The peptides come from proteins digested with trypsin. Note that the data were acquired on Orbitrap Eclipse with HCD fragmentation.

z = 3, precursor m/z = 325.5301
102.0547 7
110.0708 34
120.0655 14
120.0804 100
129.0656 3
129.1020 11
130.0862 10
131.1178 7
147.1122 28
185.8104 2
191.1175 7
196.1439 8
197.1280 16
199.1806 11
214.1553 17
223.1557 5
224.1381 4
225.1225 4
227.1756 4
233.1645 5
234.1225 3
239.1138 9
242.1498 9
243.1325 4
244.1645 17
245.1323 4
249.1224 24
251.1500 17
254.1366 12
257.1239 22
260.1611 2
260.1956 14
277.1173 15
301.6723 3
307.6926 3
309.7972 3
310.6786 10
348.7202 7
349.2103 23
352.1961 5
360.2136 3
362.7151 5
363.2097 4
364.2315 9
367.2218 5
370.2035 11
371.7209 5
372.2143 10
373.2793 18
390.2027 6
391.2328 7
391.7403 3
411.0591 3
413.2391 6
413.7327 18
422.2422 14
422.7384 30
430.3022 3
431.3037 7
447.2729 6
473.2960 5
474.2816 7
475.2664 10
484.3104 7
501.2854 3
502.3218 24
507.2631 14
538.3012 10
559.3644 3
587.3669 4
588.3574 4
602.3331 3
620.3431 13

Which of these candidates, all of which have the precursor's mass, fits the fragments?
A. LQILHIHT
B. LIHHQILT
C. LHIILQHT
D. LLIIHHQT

A - LQILHIHT.

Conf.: confident, 99%
Peak annotations:
* 120.0655 = y1
* 257.1239 = y2
* 129.0656 = y2^2
* 370.2035 = y3
* 507.2631 = y4
* 254.1366 = y4^2
* 620.3431 = y5
* 310.6786 = y5^2
* 367.2218 = y6^2
* 242.1498 = b2
* 102.0547 = y1-H2O
* 239.1138 = y2-H2O
* 352.1961 = y3-H2O
* 245.1323 = y4-H2O^2
* 602.3331 = y5-H2O
* 301.6723 = y5-H2O^2
* 422.2422 = y7-H2O^2
* 422.7384 = y7-NH3^2
* 224.1381 = b2-H2O
* 225.1225 = b2-NH3
* 587.3669 = b5-H2O
* 214.1553 = a2
* 364.2315 = internal ILH
* 110.0708 = imm H